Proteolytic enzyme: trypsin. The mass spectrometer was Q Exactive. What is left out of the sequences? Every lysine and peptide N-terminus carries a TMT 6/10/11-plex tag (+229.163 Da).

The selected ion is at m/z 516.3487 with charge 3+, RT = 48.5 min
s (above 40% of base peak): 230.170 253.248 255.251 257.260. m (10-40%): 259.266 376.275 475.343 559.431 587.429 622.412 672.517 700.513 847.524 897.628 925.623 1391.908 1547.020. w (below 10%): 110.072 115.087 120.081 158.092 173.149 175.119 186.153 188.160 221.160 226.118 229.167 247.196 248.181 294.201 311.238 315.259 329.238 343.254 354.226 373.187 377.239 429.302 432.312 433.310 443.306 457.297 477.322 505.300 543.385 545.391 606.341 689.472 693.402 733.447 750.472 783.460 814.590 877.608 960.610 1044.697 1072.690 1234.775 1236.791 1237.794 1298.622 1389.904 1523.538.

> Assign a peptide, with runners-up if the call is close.
  KLPQFVK: 0.99

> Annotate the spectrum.
cleaved tag	230.170
b1	587.429
a1	559.431
a2	672.517
y5	847.524
b4	925.623
y1	376.275
prec	1547.020
y3	622.412
a4	897.628
y2	475.343
b2	700.513
a5	1044.697
b5	1072.690
imm F	120.081
y6	960.610
y4-NH3	733.447
y4	750.472
PQF internal	373.187

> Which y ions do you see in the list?
y1, y2, y3, y4, y5 and y6.